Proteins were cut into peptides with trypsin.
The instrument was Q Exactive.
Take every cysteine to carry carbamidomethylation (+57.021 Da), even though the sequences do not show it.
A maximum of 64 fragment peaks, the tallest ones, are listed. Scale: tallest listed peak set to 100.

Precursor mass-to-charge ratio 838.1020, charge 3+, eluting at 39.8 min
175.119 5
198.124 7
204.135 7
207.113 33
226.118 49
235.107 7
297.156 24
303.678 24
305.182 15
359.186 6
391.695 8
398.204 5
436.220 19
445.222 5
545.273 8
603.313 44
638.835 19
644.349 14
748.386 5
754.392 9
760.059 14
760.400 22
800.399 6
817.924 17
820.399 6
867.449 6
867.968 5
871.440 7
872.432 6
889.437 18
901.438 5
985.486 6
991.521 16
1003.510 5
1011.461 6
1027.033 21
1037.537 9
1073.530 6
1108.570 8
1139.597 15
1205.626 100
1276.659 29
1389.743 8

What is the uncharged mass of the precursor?
2511.284 Da, which is the difference m/z − 1.00728 multiplied by 3.

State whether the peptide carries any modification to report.
No, none to report.

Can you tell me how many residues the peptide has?
Its length is 25 residues.

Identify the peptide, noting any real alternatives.
AYPQATFVSSAIAPAGGNKYNVTGK (near certain)

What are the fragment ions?
198.124 → int. PQ-28
204.135 → y2
207.113 → a2
226.118 → int. PQ
235.107 → b2
297.156 → int. PQA
305.182 → y3
398.204 → int. PQAT
545.273 → int. PQATF
603.313 → y12^2
638.835 → y13^2
760.059 → y23^3
760.400 → y23^3 iso1
817.924 → y17^2
867.449 → y18^2
991.521 → y20^2
1027.033 → y21^2
1037.537 → y10
1108.570 → y11
1139.597 → y23^2
1205.626 → y12
1276.659 → y13
1389.743 → y14